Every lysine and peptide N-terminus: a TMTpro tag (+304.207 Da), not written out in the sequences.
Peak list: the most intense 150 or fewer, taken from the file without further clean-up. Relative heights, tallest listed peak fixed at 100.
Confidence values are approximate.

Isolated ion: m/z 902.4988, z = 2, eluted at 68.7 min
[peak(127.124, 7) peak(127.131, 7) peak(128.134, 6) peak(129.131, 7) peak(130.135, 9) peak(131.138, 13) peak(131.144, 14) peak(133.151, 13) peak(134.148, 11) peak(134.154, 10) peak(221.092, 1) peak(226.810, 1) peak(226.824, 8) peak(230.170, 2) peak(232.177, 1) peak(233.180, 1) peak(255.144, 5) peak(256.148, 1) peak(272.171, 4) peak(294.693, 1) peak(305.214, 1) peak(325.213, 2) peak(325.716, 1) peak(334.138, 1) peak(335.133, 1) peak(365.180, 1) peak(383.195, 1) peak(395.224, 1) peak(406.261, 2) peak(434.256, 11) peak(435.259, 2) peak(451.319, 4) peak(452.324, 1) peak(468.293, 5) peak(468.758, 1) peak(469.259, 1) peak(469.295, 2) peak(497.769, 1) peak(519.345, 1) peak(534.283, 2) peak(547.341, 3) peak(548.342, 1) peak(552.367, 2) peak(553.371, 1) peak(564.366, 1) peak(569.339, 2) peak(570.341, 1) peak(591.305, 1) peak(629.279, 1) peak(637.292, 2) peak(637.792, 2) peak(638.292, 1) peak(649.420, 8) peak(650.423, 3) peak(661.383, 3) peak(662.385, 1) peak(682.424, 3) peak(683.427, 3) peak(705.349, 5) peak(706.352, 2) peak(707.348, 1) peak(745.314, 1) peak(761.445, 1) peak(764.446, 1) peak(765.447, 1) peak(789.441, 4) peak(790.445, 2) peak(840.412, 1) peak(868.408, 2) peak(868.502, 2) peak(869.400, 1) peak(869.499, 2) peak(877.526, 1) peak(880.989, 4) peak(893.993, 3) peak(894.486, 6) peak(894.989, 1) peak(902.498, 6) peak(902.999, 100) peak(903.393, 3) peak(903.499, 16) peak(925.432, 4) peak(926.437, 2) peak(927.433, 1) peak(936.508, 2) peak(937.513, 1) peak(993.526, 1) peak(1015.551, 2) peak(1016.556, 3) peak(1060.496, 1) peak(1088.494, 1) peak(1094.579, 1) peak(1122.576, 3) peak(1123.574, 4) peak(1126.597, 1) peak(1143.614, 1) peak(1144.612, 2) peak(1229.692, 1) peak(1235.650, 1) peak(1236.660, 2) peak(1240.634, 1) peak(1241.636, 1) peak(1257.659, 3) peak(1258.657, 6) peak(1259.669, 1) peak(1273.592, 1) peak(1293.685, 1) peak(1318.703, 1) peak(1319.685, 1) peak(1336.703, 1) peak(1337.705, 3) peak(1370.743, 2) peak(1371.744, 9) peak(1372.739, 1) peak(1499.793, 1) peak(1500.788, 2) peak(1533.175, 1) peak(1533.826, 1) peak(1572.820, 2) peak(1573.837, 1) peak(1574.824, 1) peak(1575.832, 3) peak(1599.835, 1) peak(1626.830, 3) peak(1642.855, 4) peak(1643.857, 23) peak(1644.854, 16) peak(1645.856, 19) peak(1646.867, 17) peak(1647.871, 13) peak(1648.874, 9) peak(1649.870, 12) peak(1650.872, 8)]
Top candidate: EINQFGEITPVPR [almost certain, 99%]
Modifications: only the fixed ones; Molecular formula: C75[13C]7H131N19[15N]2O24; Theoretical neutral mass: 1802.9851 Da; Explained intensity: 33%; Backbone bonds with an ion: 10 of 12; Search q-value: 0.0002
Assigned peaks: 131.144 = reporter, 131.138 = reporter, 133.151 = reporter, 434.256 = b1, 134.148 = reporter, 134.154 = reporter, 130.135 = reporter, 129.131 = reporter, 127.131 = reporter, 127.124 = reporter, 128.134 = reporter, 902.498 = parent(2+), 468.293 = y4, 255.144 = y2-NH3, 789.441 = b4, 272.171 = y2, 547.341 = b2, 661.383 = b3, 682.424 = y6, 893.993 = parent-NH3(2+), 1016.556 = y9 13C, 1122.576 = b7, 1257.659 = y11, 683.427 = y6 13C, 406.261 = a1, 790.445 = b4 13C, 1015.551 = y9, 1370.743 = y12, 435.259 = b1 13C, 569.339 = y5, 936.508 = b5, 469.295 = y4 13C, 305.214 = intact tag, 1143.614 = y10, 937.513 = b5 13C, 570.341 = y5 13C, 993.526 = b6, 1235.650 = b8, 662.385 = b3 13C, 1336.703 = b9, 548.342 = b2 13C, 1319.685 = b9-NH3, 519.345 = a2, 1241.636 = y11-NH3 13C, 256.148 = y2-NH3 13C, 761.445 = a4, 1240.634 = y11-NH3, 1094.579 = a7, 1318.703 = b9-H2O, 1126.597 = y10-NH3, 334.138 = FGE internal

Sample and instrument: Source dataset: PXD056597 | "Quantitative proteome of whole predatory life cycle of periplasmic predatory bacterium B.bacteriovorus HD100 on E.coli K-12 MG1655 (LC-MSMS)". The sample was taken from Bdellovibrio bacteriovorus HD100. Experimental condition: strain: HD100 and K-12 MG1655; material: cell pellet; genotype: wild type; medium: Ca/HEPES buffer. For digestion, trypsin was used. Mass spectrometer used: Orbitrap Fusion Lumos.